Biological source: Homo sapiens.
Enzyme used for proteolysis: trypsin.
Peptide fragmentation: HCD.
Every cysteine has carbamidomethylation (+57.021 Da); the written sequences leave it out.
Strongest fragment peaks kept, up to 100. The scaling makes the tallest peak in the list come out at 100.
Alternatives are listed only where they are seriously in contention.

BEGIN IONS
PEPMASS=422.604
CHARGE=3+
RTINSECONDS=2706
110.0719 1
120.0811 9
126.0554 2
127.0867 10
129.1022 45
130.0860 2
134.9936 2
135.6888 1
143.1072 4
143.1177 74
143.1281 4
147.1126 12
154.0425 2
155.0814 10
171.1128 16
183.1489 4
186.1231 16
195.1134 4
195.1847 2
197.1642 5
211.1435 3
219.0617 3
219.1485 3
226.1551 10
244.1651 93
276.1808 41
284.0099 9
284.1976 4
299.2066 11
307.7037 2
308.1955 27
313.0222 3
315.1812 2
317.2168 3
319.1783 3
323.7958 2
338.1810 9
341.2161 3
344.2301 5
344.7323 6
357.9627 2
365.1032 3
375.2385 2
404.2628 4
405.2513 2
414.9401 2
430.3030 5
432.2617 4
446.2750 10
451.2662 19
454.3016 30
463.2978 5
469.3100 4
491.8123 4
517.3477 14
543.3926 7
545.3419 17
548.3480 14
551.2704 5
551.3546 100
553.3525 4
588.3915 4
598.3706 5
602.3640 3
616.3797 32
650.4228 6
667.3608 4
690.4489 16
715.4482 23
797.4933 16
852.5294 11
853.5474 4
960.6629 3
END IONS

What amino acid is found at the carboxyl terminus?
K (lysine).

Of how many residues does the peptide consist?
Length: 12 residues.

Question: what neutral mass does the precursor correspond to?
1264.790 Da. Working: subtract the proton mass 1.00728 from the m/z, then multiply by 3.

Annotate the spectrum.
147.1126 y1 +K; 244.1651 y2 +P; 454.3016 y4 +PI; 551.3546 y5 +P; 276.1808 y5^2; 650.4228 y6 +V; 797.4933 y7 +F; 463.2978 y8^2 +K; 491.8123 y9^2 +G; 548.3480 y10^2 +L; 171.1128 b2 +GI; 284.1976 b3 +L; 341.2161 b4 +G; 469.3100 b5 +K; 616.3797 b6 +F; 715.4482 b7 +V; 129.1022 y1-H2O; 130.0860 y1-NH3; 226.1551 b5-H2O^2; 598.3706 b6-H2O; 446.2750 b9-H2O^2; 143.1177 a2; 183.1489 internal-PI-CO; 186.1231 internal-GK; 195.1134 internal-PP; 211.1435 internal-PI; 299.2066 internal-LGK; 308.1955 internal-PPI; 375.2385 internal-KFV; 405.2513 internal-PPIP; 432.2617 internal-GKFV; 120.0811 imm F

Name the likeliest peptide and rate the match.
GILGKFVPPIPK
Probability: 99%

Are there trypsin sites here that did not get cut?
Number missed: 1, directly after K5.

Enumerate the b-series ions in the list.
b2, b3, b4, b5, b6 and b7.

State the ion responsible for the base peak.
The signal at m/z 551.3546 is annotated y5: the last 5 residues (PPIPK), charge 1+.